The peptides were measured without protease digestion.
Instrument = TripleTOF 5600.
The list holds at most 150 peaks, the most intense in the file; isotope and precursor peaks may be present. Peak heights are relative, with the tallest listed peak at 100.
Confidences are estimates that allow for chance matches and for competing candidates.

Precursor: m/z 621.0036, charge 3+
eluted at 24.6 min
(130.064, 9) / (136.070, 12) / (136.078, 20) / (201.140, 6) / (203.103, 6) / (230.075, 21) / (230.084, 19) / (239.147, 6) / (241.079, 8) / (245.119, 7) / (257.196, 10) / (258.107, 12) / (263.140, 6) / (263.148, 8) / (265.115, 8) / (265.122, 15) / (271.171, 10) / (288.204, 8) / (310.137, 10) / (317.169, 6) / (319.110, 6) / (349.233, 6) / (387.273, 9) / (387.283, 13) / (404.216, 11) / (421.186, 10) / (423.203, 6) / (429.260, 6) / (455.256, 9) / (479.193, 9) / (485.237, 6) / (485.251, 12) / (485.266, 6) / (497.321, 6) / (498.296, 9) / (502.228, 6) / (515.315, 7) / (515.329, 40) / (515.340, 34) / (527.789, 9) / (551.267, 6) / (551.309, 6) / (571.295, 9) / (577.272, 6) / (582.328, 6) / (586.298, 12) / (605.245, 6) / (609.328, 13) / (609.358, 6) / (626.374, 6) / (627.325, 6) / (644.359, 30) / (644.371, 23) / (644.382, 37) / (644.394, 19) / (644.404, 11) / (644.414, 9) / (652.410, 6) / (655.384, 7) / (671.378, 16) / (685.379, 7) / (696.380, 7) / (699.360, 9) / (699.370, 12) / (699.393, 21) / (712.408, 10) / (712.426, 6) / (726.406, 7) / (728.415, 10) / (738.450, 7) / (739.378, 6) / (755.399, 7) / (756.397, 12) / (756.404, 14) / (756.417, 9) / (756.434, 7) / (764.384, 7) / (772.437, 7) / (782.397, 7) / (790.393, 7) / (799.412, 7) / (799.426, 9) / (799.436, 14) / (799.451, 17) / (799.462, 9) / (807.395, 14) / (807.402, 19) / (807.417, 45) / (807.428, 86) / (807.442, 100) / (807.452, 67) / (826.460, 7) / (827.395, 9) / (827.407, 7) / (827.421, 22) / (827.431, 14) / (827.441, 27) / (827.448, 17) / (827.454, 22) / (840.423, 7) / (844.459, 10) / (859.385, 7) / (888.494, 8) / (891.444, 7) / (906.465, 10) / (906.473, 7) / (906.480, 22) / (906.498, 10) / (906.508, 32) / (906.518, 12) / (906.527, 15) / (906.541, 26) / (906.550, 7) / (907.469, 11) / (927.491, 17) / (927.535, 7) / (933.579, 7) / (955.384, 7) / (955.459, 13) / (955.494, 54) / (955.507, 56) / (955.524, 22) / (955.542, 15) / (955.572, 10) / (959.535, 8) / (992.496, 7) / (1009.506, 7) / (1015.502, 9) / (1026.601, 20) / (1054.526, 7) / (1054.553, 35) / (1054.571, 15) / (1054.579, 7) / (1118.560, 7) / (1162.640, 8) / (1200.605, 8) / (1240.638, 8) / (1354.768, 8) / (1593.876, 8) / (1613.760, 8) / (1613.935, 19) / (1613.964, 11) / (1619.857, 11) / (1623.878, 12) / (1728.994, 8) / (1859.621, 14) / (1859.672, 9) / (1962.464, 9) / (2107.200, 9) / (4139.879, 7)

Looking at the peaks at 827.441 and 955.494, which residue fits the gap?
The gap equals 128.053 and corresponds to glutamine (Q), which has a residue mass of 128.059.

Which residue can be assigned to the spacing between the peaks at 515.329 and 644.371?
The residue matching the gap of 129.042 is glutamate (E), residue mass 129.043.

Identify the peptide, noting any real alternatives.
DNVRTIGAQVYEQVLR, 99%

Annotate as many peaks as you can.
136.078 Imm-Y, 230.075 b2, 288.204 y2, 387.273 y3, 404.216 y6++, 485.251 b4, 497.321 y4-H2O, 498.296 y4-NH3, 515.329 y4, 527.789 b10++, 586.298 b5, 609.328 b11++, 626.374 y5-H2O, 644.371 y5, 699.370 b6, 739.378 b7-NH3, 756.397 b7, 799.451 a8, 807.442 y6, 807.452 y14-H2O++, 827.441 b8, 888.494 y7-H2O, 906.508 y7, 955.494 b9, 1054.571 b10, 1162.640 y10, 1200.605 b11-NH3, 1613.935 y14-H2O

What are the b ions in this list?
b2, b4, b5, b6, b7, b8, b9, b10 and b11.

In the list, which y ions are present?
y2, y3, y4, y5, y6, y7 and y10.